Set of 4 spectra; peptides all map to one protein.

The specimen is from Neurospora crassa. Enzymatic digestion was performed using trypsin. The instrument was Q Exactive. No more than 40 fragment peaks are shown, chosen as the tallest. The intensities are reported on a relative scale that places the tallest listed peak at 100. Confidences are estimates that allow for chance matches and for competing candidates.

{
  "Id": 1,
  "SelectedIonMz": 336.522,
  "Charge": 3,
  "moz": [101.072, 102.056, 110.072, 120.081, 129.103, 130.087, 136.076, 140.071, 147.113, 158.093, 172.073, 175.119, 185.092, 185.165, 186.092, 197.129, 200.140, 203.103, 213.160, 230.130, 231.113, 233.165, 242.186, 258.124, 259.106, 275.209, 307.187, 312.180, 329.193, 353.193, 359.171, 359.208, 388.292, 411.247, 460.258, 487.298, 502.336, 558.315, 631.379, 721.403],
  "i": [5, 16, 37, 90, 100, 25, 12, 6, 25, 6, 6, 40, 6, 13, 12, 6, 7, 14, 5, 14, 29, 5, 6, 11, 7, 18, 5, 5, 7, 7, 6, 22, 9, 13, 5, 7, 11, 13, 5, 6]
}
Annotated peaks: 101.072: a1, 102.056: immonium E, 120.081: immonium F, 129.103: y1-H2O, 130.087: y1-NH3, 147.113: y1, 258.124: b2-H2O, 259.106: b2-NH3, 275.209: y2, 307.187: y5-H2O 2+, 359.171: b3-H2O, 388.292: y3, 502.336: y4, 631.379: y5
Possible identities:
1. QFTENIKK	99%

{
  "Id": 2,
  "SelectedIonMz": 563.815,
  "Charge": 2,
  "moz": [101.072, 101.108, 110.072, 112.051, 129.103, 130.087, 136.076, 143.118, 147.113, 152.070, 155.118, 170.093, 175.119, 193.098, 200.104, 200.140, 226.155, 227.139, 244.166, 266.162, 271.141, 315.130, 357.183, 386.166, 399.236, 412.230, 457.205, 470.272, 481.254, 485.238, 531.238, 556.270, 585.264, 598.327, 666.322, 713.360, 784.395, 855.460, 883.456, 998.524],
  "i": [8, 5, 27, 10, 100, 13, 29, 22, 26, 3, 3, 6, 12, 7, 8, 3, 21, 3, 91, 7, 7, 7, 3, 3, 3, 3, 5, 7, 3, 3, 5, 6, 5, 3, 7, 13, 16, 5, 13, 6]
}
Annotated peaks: 101.072: immonium Q, 101.108: a1, 129.103: y1-H2O, 130.087: y1-NH3, 147.113: y1, 200.104: internal-AGA, 200.140: b2, 226.155: y2-H2O, 227.139: y2-NH3, 244.166: y2, 271.141: internal-AAQ, 315.130: internal-AQD, 357.183: b8 2+, 386.166: internal-AAQD, 399.236: b5, 470.272: b6, 598.327: b7, 713.360: b8, 784.395: b9, 883.456: b10, 998.524: y11
Possible identities:
1. KAGAAAQDAVPK	99%

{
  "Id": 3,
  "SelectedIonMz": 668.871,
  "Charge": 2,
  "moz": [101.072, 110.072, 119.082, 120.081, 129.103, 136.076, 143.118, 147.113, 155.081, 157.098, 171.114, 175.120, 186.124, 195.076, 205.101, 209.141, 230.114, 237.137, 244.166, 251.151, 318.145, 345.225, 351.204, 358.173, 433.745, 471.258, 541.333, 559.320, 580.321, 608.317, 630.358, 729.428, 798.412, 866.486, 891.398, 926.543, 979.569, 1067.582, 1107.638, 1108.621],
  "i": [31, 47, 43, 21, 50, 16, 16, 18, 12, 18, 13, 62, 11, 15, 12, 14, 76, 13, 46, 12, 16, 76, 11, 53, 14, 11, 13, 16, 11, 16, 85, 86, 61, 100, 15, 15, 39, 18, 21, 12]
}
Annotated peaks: 101.072: immonium Q, 110.072: immonium H, 143.118: internal-VA-CO, 171.114: internal-VA, 175.120: y1, 209.141: internal-HV-CO, 230.114: b2, 237.137: internal-HV, 251.151: internal-LH, 345.225: y3, 358.173: b3, 433.745: y8 2+, 471.258: b4, 559.320: y5, 580.321: a5, 608.317: b5, 630.358: y6, 729.428: y7, 866.486: y8, 979.569: y9, 1107.638: y10
Possible identities:
1. TQQLHVAVDAVR	99%

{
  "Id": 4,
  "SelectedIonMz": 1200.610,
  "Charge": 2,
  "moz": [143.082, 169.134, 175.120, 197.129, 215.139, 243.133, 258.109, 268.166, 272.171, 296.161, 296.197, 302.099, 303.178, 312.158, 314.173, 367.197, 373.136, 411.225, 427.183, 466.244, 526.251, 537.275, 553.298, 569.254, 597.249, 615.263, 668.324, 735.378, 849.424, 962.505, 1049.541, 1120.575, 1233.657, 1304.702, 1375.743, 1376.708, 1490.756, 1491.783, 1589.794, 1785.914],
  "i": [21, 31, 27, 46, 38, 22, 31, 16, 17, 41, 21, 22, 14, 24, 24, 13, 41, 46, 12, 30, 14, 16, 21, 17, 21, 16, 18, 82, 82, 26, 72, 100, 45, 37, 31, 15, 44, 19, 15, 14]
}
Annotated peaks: 143.082: internal-AA, 169.134: internal-PV-CO, 175.120: y1, 197.129: internal-PV, 215.139: a2, 243.133: b2, 258.109: internal-AAD, 296.161: b3-H2O, 296.197: internal-PVV, 302.099: internal-ADD, 303.178: y2, 312.158: internal-DPV, 314.173: b3, 367.197: b4-H2O, 373.136: internal-AADD, 411.225: internal-DPVV, 427.183: internal-DDPV, 466.244: y3, 537.275: y4, 553.298: internal-PVVDAA, 597.249: b6-H2O, 615.263: b6, 735.378: y6, 849.424: y7, 962.505: y8, 1049.541: y9, 1120.575: y10, 1233.657: y11, 1304.702: y12, 1375.743: y13, 1490.756: y14
Possible identities:
1. EIAADDPVVDAAIASINPTAYQR	99%

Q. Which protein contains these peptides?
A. MICOS complex subunit mic60 (mic60, Q7SFD8).

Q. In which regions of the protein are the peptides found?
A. KAGAAAQDAVPK (227-238), QFTENIKK (449-456), TQQLHVAVDAVR (496-507), EIAADDPVVDAAIASINPTAYQR (528-550).

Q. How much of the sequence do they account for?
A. The sequence coverage is 55 of 672 residues, equal to 8%.